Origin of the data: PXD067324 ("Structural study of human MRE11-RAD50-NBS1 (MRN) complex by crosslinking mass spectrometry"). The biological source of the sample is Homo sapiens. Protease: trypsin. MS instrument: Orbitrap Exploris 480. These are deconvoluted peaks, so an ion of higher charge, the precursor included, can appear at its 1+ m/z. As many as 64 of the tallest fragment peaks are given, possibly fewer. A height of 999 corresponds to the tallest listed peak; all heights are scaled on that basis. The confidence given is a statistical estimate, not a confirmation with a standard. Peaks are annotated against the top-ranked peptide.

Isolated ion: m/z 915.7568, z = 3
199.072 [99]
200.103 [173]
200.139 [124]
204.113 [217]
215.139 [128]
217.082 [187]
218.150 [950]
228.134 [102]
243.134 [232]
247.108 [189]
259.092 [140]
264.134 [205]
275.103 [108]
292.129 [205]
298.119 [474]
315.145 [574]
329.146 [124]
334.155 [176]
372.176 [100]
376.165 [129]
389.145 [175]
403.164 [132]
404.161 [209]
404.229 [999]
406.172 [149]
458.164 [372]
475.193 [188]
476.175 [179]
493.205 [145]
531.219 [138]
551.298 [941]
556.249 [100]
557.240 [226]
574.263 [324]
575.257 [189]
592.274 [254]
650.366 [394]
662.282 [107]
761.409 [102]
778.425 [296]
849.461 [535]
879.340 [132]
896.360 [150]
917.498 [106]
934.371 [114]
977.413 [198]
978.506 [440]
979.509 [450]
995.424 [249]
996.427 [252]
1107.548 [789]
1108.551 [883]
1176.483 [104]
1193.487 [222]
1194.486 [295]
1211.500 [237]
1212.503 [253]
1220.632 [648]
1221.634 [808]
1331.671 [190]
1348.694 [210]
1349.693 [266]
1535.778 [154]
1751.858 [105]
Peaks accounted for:
- 218.15: y2 +AK
- 404.23: y3 +W
- 551.30: y4 +F
- 650.37: y5 +V
- 778.43: y6 +Q
- 849.46: y7 +A
- 978.51: y8 +E
- 1107.55: y9 +E
- 1220.63: y10 +L
- 1348.69: y11 +Q
- 292.13: b2 +QY
- 406.17: b3 +N
- 493.21: b4 +S
- 592.27: b5 +V
- 896.36: b8 +SC(+57.02)G
- 995.42: b9 +V
- 1211.50: b11 +SE
- 200.14: y2-H2O
- 1331.67: y11-NH3
- 275.10: b2-NH3
- 389.15: b3-NH3
- 475.19: b4-H2O
- 476.18: b4-NH3
- 574.26: b5-H2O
- 662.28: b6-NH3
- 977.41: b9-H2O
- 1193.49: b11-H2O
- 264.13: a2
- 199.07: int(SE-H2O)
- 200.10: int(AQ)
- 215.14: int(LE-CO)
- 217.08: int(SE)
- 228.13: int(QV)
- 243.13: int(LE)
- 259.09: int(EE)
- 315.15: int(WQ)
- 329.15: int(EAQ)
- 334.16: int(FW)
- 372.18: int(LEE)
- 403.16: int(SEW)
- 404.16: int(VSC(+57.02)G)
- 531.22: int(SEWQ)
- 979.51: y8 M+1
- 996.43: b9 M+1
- 1108.55: y9 M+1
- 1194.49: b11-H2O M+1
- 1212.50: b11 M+1
- 1221.63: y10 M+1
- 1349.69: y11 M+1
Sequences that fit:
#1 QYNSVSC(+57.02)GVSEWQLEEAQVFWAK | almost certain
Chemical formula: C123H177N31O39S | Calculated monoisotopic mass: 2744.2541 Da | Matched intensity: 85% | Bonds covered: 17 of 22 | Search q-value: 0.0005 | Source protein: Serine-protein kinase ATM (ATM, Q13315) | Neutral mass: 2744.249 Da